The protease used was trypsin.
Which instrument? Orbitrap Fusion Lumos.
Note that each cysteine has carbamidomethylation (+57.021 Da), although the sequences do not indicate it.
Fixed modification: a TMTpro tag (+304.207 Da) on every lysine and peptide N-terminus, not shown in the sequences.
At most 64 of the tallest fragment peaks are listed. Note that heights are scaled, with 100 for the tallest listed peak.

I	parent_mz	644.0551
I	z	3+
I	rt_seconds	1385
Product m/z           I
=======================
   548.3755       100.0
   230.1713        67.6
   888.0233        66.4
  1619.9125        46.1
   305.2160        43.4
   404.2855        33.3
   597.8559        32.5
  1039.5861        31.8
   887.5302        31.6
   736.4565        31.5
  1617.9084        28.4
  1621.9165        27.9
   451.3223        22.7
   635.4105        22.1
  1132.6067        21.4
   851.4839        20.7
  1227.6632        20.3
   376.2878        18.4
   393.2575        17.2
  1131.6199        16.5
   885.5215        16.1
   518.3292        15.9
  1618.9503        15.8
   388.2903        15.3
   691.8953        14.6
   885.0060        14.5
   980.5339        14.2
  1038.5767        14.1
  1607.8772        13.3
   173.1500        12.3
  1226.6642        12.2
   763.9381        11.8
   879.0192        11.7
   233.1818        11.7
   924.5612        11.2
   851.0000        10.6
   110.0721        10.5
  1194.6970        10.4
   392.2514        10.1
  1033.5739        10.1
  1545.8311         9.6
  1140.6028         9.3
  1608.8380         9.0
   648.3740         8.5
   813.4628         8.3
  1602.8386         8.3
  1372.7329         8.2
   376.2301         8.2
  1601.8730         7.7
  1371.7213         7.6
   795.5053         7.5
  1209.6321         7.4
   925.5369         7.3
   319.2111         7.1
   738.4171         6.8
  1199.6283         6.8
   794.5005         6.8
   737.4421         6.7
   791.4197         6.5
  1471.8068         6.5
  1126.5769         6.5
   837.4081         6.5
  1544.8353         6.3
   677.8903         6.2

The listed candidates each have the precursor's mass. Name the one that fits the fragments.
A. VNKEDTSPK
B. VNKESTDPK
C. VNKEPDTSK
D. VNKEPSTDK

A, which is VNKEDTSPK.

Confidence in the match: secure, 99%
Identified fragments:
whole tag	305.2160
a1	376.2878
b1	404.2855
y1	451.3223
b2	518.3292
y2	548.3755
b5^2	597.8559
y3	635.4105
b6^2	648.3740
b7^2	691.8953
y4	736.4565
y8^2	763.9381
y5	851.4839
y6	980.5339
b5	1194.6970